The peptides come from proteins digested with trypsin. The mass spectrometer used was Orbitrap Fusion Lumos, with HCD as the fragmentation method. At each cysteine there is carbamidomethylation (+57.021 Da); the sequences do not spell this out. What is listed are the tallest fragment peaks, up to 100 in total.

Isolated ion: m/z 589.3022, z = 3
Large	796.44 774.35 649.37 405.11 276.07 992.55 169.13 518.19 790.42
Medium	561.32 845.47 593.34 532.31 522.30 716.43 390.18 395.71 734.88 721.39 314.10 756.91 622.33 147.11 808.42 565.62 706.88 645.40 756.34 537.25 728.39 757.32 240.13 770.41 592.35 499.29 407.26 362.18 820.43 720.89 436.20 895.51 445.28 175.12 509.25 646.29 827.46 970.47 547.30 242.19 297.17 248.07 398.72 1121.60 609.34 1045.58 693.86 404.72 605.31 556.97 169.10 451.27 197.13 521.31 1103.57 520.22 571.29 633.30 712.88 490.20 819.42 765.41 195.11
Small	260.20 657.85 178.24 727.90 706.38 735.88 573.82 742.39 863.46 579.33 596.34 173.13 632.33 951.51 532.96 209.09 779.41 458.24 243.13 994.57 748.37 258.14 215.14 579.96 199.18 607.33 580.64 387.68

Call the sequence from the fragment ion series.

Precursor m/z 589.3022 at 3+ works out to 1764.885 Da neutral mass.

The y series is read from the C-terminus and starts from water plus a proton (19.018):
y1 147.11: +128.09 = K
y2 260.20: +113.09 = L/I
y3 407.26: +147.06 = F
y4 521.31: +114.05 = N
y5 592.35: +71.04 = A
y6 649.37: +57.02 = G
y7 796.44: +147.07 = F
y8 895.51: +99.07 = V
y9 992.55: +97.04 = P
Last y ion to whole peptide (MH+): 773.34 = a gap of unknown composition

Start at 1.007 (a proton) and follow the b series from the N-terminus:
b2 276.07: +275.06 = a gap consistent with C(+57.02) + D
b3 405.11: +129.04 = E
b4 518.19: +113.08 = L/I
b5 646.29: +128.10 = K
b6 774.35: +128.06 = Q
b8 970.47: +196.12 = a gap consistent with P + V

Partial sequence: [275.06]ELKQPVFGANFLK. Each L may be isoleucine.

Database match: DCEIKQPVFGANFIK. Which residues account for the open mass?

The gap of 275.06 is DC(cam), calculated 275.058.
The whole peptide comes to 1764.887 Da, against 1764.885 measured.

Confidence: firm
Fragment ions:
* 147.11 = y(1)+
* 260.20 = y(2)+
* 407.26 = y(3)+
* 521.31 = y(4)+
* 592.35 = y(5)+
* 649.37 = y(6)+
* 796.44 = y(7)+
* 398.72 = y(7)++
* 895.51 = y(8)+
* 992.55 = y(9)+
* 276.07 = b(2)+
* 405.11 = b(3)+
* 518.19 = b(4)+
* 646.29 = b(5)+
* 774.35 = b(6)+
* 387.68 = b(6)++
* 436.20 = b(7)++
* 970.47 = b(8)+
* 242.19 = y(2)-H2O+
* 779.41 = y(7)-NH3+
* 756.34 = b(6)-H2O+
* 757.32 = b(6)-NH3+
* 248.07 = a(2)+
* 490.20 = a(4)+
* 169.13 = int. PV-CO
* 197.13 = int. PV
* 215.14 = int. EI-CO
* 243.13 = int. EI
* 390.18 = int. FGAN
* 499.29 = int. EIKQ